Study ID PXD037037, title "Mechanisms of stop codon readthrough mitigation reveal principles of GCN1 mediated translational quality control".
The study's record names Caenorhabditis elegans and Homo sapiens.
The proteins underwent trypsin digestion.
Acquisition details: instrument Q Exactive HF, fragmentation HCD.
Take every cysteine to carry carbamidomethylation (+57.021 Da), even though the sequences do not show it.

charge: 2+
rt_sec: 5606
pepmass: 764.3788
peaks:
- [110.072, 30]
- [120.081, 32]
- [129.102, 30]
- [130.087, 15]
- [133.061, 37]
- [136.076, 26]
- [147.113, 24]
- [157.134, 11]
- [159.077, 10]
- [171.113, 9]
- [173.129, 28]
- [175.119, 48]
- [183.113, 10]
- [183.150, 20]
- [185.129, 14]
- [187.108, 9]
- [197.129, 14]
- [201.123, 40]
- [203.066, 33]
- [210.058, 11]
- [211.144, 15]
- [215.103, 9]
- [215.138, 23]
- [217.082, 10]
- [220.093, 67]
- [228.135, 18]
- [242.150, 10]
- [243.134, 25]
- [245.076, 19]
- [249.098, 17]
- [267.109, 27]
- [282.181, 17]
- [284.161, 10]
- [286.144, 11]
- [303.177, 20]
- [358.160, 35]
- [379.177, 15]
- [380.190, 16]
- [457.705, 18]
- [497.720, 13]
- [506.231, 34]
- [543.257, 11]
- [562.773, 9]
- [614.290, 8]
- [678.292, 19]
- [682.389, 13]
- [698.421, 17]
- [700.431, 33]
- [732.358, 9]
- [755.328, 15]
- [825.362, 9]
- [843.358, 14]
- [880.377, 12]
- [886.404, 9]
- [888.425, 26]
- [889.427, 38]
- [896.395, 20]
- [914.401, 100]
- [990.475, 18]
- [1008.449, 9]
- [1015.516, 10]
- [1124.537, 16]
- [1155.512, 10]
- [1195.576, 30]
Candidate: ELYHADNAPIAISN (prob. 99%)
Mods: none; Formula: C67H102N18O23; Bond coverage: 10 of 13; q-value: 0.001; From protein: DNA replication licensing factor MCM7 (mcm-7, O16297); Residues: 677-690; Organism: Caenorhabditis elegans; Measured neutral mass: 1526.743 Da; Order not fixed by the main ion series: E1-L2, Y3-H4, D6-N7
Ions assigned: {"y1": 133.06, "y2": 220.09, "b2": 243.13, "b4": 543.26, "b5": 614.29, "b7": 843.36, "b8": 914.40, "b8^2": 457.71, "b9^2": 506.23, "b10": 1124.54, "b10^2": 562.77, "b11": 1195.58, "y2-NH3": 203.07, "b8-H2O": 896.40, "b9-NH3^2": 497.72, "a2": 215.14, "a8": 886.40, "internal API": 282.18, "imm. H": 110.07, "imm. Y": 136.08}